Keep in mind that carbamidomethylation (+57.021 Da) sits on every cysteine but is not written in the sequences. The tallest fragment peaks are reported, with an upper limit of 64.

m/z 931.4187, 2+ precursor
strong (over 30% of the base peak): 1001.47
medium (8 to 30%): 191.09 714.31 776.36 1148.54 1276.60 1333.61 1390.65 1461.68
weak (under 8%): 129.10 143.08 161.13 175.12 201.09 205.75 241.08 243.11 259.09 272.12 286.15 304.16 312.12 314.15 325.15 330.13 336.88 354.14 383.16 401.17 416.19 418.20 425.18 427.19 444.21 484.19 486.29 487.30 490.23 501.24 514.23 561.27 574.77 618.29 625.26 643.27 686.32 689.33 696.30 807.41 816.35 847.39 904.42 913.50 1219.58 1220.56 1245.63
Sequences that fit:
1. AAEEAGGGAFPGASAGAGEER - 0.99
Modified residues: none
Precursor mass error: -0.5 ppm
Explained intensity: 84%
Bonds covered: 18 of 20
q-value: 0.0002
Taxon: Streptomyces rimosus
Fragment assignments: y1 +R at 175.12, y2 +E at 304.16, y4 +GE at 490.23, y5 +A at 561.27, y6 +G at 618.29, y7 +A at 689.33, y8 +S at 776.36, y9 +A at 847.39, y10 +G at 904.42, y11 +P at 1001.47, y11^2 at 501.24, y12 +F at 1148.54, y12^2 at 574.77, y13 +A at 1219.58, y14 +G at 1276.60, y15 +G at 1333.61, y16 +G at 1390.65, y17 +A at 1461.68, b2 +AA at 143.08, b3 +E at 272.12, b4 +E at 401.17, b8 at 643.27, b9 +A at 714.31, y2-H2O at 286.15, b4-H2O at 383.16, b8-H2O at 625.26, b9-H2O at 696.30, a9 at 686.32, AE internal at 201.09, EE-H2O internal at 241.08, AGGG internal at 243.11, EE internal at 259.09, AEE-H2O internal at 312.12, AEE internal at 330.13

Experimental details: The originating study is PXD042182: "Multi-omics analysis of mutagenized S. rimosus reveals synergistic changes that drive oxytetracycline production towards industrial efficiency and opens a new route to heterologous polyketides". The origin of the sample is Streptomyces rimosus subsp. rimosus. Sample conditions: material: cells. Proteolysis was carried out with trypsin. Tandem mass spectra were obtained on Q Exactive HF. Processing: isotope clusters collapsed and converted to charge 1; other peaks left as measured.